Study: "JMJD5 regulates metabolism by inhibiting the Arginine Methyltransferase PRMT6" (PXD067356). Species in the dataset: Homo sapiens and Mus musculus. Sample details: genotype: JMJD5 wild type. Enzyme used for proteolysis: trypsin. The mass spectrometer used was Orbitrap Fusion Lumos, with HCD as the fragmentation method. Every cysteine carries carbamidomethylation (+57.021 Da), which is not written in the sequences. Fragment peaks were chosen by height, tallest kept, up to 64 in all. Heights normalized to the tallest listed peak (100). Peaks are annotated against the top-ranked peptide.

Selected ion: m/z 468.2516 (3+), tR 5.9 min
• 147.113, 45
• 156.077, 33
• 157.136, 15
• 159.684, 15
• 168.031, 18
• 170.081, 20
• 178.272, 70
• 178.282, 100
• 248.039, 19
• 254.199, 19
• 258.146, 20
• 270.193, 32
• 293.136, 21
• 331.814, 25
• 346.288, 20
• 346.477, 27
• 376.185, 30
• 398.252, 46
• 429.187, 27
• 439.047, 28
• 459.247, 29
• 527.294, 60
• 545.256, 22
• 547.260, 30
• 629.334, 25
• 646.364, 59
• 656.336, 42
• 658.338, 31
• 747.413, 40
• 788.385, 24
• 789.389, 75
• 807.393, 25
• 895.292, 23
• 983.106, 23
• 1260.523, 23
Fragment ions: 147.113 is y1+, 646.364 is y5+, 747.413 is y6+, 270.193 is b2+, 398.252 is b3+, 527.294 is b4+, 656.336 is b5+, 258.146 is y2-NH3+, 629.334 is y5-NH3+
First choice: RLQEETSQRQK - 99%
Mods: none | Elemental formula: C56H99N21O21 | Calculated monoisotopic mass: 1401.7324 Da | Error: +0.4 ppm | Matched intensity: 32% | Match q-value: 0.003 | Residues whose order the peaks leave open: R1-L2, S7-Q10